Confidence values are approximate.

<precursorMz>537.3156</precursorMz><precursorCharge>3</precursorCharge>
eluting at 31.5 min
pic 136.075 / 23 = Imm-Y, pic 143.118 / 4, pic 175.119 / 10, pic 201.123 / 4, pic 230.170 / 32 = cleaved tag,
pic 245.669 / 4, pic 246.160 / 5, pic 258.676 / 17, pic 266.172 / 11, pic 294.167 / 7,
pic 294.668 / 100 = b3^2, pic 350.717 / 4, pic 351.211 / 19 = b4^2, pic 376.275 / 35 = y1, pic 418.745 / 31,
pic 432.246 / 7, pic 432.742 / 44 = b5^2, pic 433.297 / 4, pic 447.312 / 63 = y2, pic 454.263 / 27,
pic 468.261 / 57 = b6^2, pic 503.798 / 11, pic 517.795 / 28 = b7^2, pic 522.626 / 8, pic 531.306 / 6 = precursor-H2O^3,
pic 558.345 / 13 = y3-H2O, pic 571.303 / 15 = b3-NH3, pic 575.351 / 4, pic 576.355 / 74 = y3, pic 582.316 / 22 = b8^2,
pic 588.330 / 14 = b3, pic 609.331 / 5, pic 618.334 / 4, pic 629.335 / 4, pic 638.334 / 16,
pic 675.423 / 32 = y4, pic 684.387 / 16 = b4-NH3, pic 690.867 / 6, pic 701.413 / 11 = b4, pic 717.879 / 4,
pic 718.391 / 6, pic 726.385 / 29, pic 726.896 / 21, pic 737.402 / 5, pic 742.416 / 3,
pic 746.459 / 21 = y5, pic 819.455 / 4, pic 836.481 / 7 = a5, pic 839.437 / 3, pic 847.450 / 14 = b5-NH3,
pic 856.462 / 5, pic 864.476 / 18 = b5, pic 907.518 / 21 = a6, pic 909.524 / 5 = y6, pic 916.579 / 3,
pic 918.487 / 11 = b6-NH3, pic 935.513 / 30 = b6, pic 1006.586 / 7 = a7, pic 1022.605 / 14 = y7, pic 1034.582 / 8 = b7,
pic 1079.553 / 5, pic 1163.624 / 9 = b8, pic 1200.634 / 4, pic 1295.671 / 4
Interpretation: [TMT6plex]-RSDLYAVEAK[TMT6plex], 99%
Formula: C66[13C]8H122N16[15N]2O21 | Monoisotopic mass: 1608.9241 Da | Precursor mass error: +0.5 ppm | Intensity explained: 73% | Bonds covered: 7 of 9 | Observed mass: 1608.925 Da

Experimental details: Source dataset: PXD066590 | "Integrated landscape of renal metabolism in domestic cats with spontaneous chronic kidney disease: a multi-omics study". The sample was sourced from Felis catus. Sample details: material: kidney medulla. The proteins were cleaved with trypsin. Instrument = Orbitrap Fusion Lumos.